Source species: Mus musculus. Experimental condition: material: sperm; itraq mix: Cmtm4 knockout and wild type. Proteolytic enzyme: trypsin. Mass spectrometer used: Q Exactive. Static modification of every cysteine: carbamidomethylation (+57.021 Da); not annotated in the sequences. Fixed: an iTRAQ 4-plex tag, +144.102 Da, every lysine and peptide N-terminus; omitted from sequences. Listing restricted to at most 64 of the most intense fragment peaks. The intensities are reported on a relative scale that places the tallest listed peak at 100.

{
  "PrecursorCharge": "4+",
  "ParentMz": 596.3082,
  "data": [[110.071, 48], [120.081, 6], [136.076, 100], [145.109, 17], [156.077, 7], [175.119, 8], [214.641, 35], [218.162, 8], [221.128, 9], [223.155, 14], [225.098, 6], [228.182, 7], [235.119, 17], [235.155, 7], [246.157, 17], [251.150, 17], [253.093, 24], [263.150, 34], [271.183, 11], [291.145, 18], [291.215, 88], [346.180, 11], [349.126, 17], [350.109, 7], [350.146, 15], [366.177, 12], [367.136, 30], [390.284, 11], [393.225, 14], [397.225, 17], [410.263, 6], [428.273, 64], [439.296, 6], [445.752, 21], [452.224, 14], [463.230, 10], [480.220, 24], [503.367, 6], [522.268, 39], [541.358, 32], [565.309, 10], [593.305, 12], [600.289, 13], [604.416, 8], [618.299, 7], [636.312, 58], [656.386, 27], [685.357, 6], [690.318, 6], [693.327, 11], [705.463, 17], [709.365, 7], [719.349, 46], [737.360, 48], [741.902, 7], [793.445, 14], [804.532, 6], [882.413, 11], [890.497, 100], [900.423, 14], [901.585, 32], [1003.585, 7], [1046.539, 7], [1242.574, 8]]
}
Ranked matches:
#1 TFENTYLNDHLPHDIHK [0.99]
PTMs: only the fixed ones | Chemical formula: C102[13C]6H160N28[15N]2O31 | Intensity explained: 80% | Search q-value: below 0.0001 | Source protein: Izumo sperm-egg fusion protein 1 (Izumo1, Q9D9J7) | Taxon: Mus musculus | Precursor neutral mass: 2381.204 Da | Order not fixed by the main ion series: N8-D9
Interpreted peaks:
ion	m/z
immonium H	110.071
immonium F	120.081
immonium Y	136.076
intact tag	145.109
y2++	214.641
a1	218.162
int(HL-CO)	223.155
int(DH-CO)	225.098
int(PH)	235.119
b1	246.157
int(HL)	251.150
int(DH)	253.093
y3++	271.183
y1	291.215
int(PHD)	350.146
int(DHL)	366.177
int(NDH)	367.136
b2	393.225
y5++	397.225
y2-H2O	410.263
y2	428.273
y6++	445.752
int(DHLP)	463.230
int(LNDH)	480.220
b3	522.268
y3	541.358
int(PHDIH)	600.289
b4-H2O	618.299
b4	636.312
y4	656.386
y10++	685.357
b10++	690.318
a5	709.365
b5-H2O	719.349
b5	737.360
y11++	741.902
y5	793.445
b6-H2O	882.413
y6	890.497
b6	900.423
y7	1003.585
b9	1242.574